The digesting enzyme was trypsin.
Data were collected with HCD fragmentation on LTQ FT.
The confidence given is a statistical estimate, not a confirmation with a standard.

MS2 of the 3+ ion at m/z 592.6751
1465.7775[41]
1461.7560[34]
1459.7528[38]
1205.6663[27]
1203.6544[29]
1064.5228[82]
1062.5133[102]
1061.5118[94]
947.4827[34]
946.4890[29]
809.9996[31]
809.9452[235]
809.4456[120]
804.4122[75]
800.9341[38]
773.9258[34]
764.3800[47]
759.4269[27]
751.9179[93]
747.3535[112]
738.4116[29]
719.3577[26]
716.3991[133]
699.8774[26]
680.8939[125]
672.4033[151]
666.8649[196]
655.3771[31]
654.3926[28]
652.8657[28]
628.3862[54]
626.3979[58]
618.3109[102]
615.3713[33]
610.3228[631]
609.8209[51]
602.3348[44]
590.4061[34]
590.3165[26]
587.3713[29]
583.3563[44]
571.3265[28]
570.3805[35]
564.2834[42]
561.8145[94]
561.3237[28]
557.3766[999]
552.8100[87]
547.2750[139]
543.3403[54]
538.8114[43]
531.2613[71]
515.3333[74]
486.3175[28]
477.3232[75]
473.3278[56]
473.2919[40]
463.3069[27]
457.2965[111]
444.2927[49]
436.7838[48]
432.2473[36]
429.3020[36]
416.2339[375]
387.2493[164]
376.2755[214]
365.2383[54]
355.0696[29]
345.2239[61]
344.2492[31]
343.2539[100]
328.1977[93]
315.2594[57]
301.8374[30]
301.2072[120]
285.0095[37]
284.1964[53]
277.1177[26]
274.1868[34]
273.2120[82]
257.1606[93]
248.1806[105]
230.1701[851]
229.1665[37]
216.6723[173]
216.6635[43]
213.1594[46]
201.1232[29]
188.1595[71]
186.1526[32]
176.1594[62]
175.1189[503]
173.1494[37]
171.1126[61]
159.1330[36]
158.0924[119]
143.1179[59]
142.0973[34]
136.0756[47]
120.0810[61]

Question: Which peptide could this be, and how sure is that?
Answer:
1. [TMT6plex]-ADMAEK[TMT6plex]N[Deamidated]LVAVR (confident)

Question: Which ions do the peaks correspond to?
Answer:
int(VA-CO) 143.1179
y1-NH3 158.0924
int(VA) 171.1126
y1 175.1189
int(LV) 213.1594
whole tag 230.1701
y2-NH3 257.1606
a1 273.2120
y2 274.1868
int(LVA) 284.1964
b1 301.2072
y3-NH3 328.1977
y3 345.2239
b2 416.2339
y4 444.2927
int(K[TMT6plex]N[Deamidated]) 473.2919
y7++ 515.3333
b3 547.2750
b6++ 552.8100
y5 557.3766
a4 590.3165
int(EK[TMT6plex]N[Deamidated]) 602.3348
b7++ 610.3228
y9++ 615.3713
b4 618.3109
y6-NH3 655.3771
b8++ 666.8649
y6 672.4033
y10++ 680.8939
b9++ 716.3991
a5 719.3577
y11++ 738.4116
b5 747.3535
b10++ 751.9179